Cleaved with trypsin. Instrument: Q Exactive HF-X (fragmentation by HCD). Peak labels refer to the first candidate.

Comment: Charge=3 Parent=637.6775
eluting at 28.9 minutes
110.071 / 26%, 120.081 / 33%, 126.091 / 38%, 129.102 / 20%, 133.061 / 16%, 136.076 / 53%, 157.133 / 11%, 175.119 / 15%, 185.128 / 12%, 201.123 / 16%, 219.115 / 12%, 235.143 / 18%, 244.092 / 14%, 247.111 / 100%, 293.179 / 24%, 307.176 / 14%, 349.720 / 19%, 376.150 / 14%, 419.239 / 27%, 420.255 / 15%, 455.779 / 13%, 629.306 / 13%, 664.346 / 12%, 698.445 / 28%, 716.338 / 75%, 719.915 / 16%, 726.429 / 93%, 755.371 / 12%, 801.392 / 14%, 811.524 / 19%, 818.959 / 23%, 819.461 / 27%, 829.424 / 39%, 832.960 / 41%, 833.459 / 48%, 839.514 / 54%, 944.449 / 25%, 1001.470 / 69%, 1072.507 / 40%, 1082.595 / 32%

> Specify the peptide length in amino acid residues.
17 residues.

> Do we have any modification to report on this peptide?
The answer is no.

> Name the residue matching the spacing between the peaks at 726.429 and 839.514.
The peaks are 113.085 apart, matching leucine or isoleucine (L/I) with residue mass 113.084.

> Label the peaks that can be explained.
136.076 = Imm-Y, 157.133 = internal LA-28, 185.128 = internal LA, 201.123 = internal IS, 235.143 = a2, 244.092 = internal AGD, 247.111 = y2, 307.176 = b5(2+), 376.150 = y3, 419.239 = b3, 455.779 = b8(2+), 629.306 = y5, 716.338 = y6, 719.915 = b13(2+), 726.429 = b6, 829.424 = y7, 832.960 = b15(2+), 833.459 = b15(2+) isotope, 839.514 = b7, 944.449 = y8, 1001.470 = y9, 1072.507 = y10, 1082.595 = b10

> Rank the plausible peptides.
1. YVRPPILAGDISRPEPM: 99%

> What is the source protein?
5-methyltetrahydropteroyltriglutamate--homocysteine methyltransferase (metE, Q93J59), residues 531 to 547.